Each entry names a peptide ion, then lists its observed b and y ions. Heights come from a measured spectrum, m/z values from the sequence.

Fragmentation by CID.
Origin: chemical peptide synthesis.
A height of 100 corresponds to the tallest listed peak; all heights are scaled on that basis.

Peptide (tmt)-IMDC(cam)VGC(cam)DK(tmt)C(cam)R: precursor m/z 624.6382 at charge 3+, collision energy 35
335.15 2 y2
343.25 11 b1
346.71 38 y3^2
404.22 4 y4^2
474.29 11 b2
484.24 3 y5^2
512.75 7 y6^2
562.28 6 y7^2
589.32 75 b3
642.30 100 y8^2
692.41 11 y3
699.81 8 y9^2
749.35 18 b4
765.33 36 y10^2
769.38 11 b9^2
807.43 2 y4
848.42 18 b5
849.40 29 b10^2
905.44 5 b6
967.47 1 y5
1024.49 6 y6
1065.47 1 b7
1180.50 18 b8

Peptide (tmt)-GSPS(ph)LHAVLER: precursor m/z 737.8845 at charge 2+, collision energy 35
287.19 22 b1
304.16 7 y2
374.22 73 b2
417.25 32 y3
444.71 2 b6^2
471.28 30 b3
480.23 2 b7^2
502.75 7 y8^2
516.31 36 y4
529.77 10 b8^2
551.28 3 y9^2
586.31 8 b9^2
587.35 49 y5
594.79 14 y10^2
638.27 12 b4
650.83 21 b10^2
724.41 57 y6
751.36 8 b5
837.49 100 y7
888.42 27 b6
959.45 19 b7
1004.49 55 y8
1058.52 29 b8
1101.55 38 y9
1171.61 12 b9
1188.58 4 y10
1300.65 33 b10

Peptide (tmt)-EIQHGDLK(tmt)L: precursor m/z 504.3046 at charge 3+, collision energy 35
359.21 5 b1
369.21 36 b4^2
397.72 21 b5^2
455.24 100 b6^2
456.28 38 y6^2
472.30 12 b2
489.36 38 y2
511.78 11 b7^2
576.85 2 y8^2
600.36 58 b3
602.44 27 y3
717.47 18 y4
737.41 3 b4
774.49 44 y5
911.55 2 y6

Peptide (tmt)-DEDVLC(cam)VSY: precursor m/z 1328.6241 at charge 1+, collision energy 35
474.24 7 b2
589.27 78 b3
688.34 47 b4
801.42 65 b5
961.45 96 b6
1060.52 100 b7
1147.55 61 b8

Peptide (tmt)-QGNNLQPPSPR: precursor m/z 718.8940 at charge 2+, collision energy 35
272.17 3 y2
358.23 11 b1
359.20 3 y3
415.25 3 b2
456.26 4 y4
529.29 5 b3
553.31 66 y5
643.34 15 b4
681.37 8 y6
756.42 17 b5
794.45 7 y7
884.48 100 b6
908.49 6 y8
981.53 2 b7
1022.54 4 y9
1079.56 25 y10
1165.62 4 b9
1262.67 3 b10

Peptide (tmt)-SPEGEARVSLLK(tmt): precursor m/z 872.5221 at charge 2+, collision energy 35
317.20 35 b1
376.28 41 y1
414.26 3 b2
472.83 2 y6^2
478.75 2 b7^2
489.36 15 y2
508.34 47 y7^2
528.29 1 b8^2
543.30 35 b3
571.80 2 b9^2
600.32 6 b4
601.38 100 y9^2
602.44 16 y3
628.35 20 b10^2
665.90 2 y10^2
684.89 31 b11^2
689.48 26 y4
714.42 49 y11^2
729.36 61 b5
788.54 20 y5
800.40 10 b6
944.65 4 y6
956.50 11 b7
1015.68 81 y7
1055.57 7 b8
1142.60 8 b9
1144.73 3 y8
1201.75 55 y9
1255.68 10 b10
1330.79 2 y10
1368.77 44 b11
1427.84 90 y11

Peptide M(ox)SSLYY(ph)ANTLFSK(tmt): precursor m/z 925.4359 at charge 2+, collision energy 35
322.11 1 b3
376.28 36 y1
435.19 4 b4
463.31 44 y2
505.30 3 y7^2
598.25 8 b5
610.38 100 y3
626.81 2 y8^2
708.34 7 y9^2
723.46 40 y4
764.89 6 y10^2
808.40 8 y11^2
824.51 28 y5
841.28 18 b6
851.92 7 y12^2
912.32 13 b7
938.55 35 y6
1009.59 51 y7
1026.36 9 b8
1127.41 12 b9
1240.50 23 b10
1252.62 52 y8
1387.56 17 b11
1415.68 35 y9
1474.60 10 b12
1528.77 8 y10
1615.80 2 y11

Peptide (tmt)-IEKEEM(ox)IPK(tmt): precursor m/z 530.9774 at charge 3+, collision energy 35
237.17 6 y2^2
293.71 1 y3^2
300.70 2 b3^2
365.22 2 b4^2
367.23 5 y4^2
376.28 15 y1
429.74 4 b5^2
431.75 3 y5^2
472.30 10 b2
473.33 100 y2
503.26 48 b6^2
560.32 52 y7^2
586.41 11 y3
600.39 5 b3
608.33 3 b8^2
624.84 4 y8^2
729.43 3 b4
733.45 5 y4
858.48 6 b5
1005.51 1 b6
1118.60 1 b7

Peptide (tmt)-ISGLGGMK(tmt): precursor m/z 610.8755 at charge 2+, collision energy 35
343.25 35 b1
376.28 23 y1
396.24 1 y6^2
430.29 35 b2
487.31 22 b3
507.32 7 y2
564.34 20 y3
600.39 24 b4
621.36 45 y4
657.41 14 b5
714.43 11 b6
734.44 13 y5
791.46 47 y6
845.48 15 b7
878.50 100 y7